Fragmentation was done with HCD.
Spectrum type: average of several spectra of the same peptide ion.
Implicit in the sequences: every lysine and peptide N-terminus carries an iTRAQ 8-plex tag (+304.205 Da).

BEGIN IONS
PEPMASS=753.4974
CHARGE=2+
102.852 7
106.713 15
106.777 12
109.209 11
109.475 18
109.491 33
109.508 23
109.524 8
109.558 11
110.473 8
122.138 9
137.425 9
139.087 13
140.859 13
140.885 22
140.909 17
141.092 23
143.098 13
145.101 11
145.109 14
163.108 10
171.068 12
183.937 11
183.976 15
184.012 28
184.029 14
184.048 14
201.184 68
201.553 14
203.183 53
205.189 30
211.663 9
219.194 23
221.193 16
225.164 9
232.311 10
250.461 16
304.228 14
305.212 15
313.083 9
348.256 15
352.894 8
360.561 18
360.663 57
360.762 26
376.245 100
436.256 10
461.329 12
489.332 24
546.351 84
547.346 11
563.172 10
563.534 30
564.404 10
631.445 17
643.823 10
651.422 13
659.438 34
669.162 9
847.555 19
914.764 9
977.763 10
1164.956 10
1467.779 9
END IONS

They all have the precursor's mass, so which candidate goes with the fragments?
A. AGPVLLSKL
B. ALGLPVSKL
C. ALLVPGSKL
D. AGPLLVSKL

B.

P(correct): 99%
Peak labels: 305.212 = intact tag, 348.256 = a1, 376.245 = b1, 461.329 = a2, 489.332 = b2, 546.351 = b3, 547.346 = b3+i, 564.404 = y2, 631.445 = a4, 651.422 = y3, 659.438 = b4, 847.555 = y5